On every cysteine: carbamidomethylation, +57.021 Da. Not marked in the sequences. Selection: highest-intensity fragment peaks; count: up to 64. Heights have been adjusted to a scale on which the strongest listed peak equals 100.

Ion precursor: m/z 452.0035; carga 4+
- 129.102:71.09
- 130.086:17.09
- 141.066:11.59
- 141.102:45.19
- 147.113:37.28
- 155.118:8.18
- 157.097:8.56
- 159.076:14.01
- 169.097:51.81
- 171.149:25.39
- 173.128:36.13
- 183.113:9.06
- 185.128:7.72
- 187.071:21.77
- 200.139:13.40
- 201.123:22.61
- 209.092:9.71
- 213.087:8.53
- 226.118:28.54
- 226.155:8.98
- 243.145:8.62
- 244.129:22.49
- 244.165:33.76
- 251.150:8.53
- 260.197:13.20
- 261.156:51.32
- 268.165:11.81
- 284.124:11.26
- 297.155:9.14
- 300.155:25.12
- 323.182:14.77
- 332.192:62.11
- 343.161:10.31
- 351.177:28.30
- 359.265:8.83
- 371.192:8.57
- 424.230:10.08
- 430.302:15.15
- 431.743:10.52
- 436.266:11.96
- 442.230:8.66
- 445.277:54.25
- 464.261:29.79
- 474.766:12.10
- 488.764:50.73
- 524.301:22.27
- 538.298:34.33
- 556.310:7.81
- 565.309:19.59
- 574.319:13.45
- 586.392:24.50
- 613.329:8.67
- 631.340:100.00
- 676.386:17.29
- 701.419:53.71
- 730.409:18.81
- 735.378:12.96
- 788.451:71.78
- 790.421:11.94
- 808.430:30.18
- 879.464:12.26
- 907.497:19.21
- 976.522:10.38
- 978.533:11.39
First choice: GGVHLTKDPAVVGELANK
Reliability: 99%
Mods: none
Molecular formula: C79H133N23O25
Error: +0.3 ppm
Cleavages seen: 12 of 17
From protein: Succinate--CoA ligase [GDP-forming] subunit beta, mitochondrial (SUCLG2, A0A8P4GB30)
Location: 111-128
Organism: Dicentrarchus labrax
Annotation: 147.113: y1; 261.156: y2; 332.192: y3; 445.277: y4; 574.319: y5; 631.340: y6; 730.409: y7; 351.177: b4; 464.261: b5; 565.309: b6; 808.430: b8; 976.522: b10; 488.764: b10²⁺; 538.298: b11²⁺; 129.102: y1-H2O; 130.086: y1-NH3; 243.145: y2-H2O; 244.129: y2-NH3; 556.310: y5-H2O; 613.329: y6-H2O; 790.421: b8-H2O; 323.182: a4; 436.266: a5; 141.102: PA-CO internal; 157.097: GV internal; 159.076: GE-CO internal; 169.097: PA internal; 185.128: LA internal; 187.071: GE internal; 213.087: DP internal; 251.150: HL internal; 268.165: PAV internal; 284.124: DPA internal; 300.155: GEL internal; 371.192: GELA internal; 442.230: TKDP internal
Likely interfering peptide: LSDGVAVLK, 2+, precursor 451.27. Ions: 201.123: b2; 260.197: y2; 359.265: y3; 430.302: y4; 586.392: y6; 701.419: y7; 788.451: y8

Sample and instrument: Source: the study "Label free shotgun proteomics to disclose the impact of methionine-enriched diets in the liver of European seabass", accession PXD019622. The sample analysed here came from Dicentrarchus labrax. The sample: material: liver; time: 85 days of feeding. The digest was prepared with trypsin. The data come from Q Exactive.